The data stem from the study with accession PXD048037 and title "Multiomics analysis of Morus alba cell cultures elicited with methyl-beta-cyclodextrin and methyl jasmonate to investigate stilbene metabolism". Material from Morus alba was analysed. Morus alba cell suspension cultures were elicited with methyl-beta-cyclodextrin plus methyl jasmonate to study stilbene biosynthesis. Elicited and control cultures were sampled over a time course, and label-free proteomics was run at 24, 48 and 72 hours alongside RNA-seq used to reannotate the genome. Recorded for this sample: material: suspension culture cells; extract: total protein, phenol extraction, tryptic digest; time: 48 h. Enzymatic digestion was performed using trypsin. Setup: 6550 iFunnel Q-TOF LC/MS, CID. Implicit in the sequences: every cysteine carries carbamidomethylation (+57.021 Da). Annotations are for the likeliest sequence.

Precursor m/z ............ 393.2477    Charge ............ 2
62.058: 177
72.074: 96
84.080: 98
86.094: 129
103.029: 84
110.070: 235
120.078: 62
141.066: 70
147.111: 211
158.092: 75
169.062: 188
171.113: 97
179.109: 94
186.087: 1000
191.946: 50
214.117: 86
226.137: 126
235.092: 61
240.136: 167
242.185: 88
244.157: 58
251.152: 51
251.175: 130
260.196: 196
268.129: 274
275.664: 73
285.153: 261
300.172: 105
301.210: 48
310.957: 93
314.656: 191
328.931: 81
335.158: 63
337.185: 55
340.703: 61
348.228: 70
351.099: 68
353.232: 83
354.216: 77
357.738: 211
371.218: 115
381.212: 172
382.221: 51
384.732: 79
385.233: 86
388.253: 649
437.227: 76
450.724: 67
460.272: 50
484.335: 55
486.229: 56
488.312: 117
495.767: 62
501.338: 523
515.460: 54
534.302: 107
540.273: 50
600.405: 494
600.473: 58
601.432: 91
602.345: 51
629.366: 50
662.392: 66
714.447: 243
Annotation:
147.111  y1
260.196  y2
388.253  y3
501.338  y4
251.175  y4^2+
600.405  y5
714.447  y6
186.087  b2
285.153  b3
242.185  y2-H2O
169.062  b2-NH3
268.129  b3-NH3
381.212  b4-NH3
158.092  a2
384.732  p-NH3^2+
214.117  int(NV)
84.080  K-NH3 immonium
86.094  L/I immonium
Putative peptide: ANVLQLK - 0.99
Calculated monoisotopic mass: 784.4807 Da; Precursor error: +0.2 ppm; Cleavages seen: 6 of 6; Measured neutral mass: 784.481 Da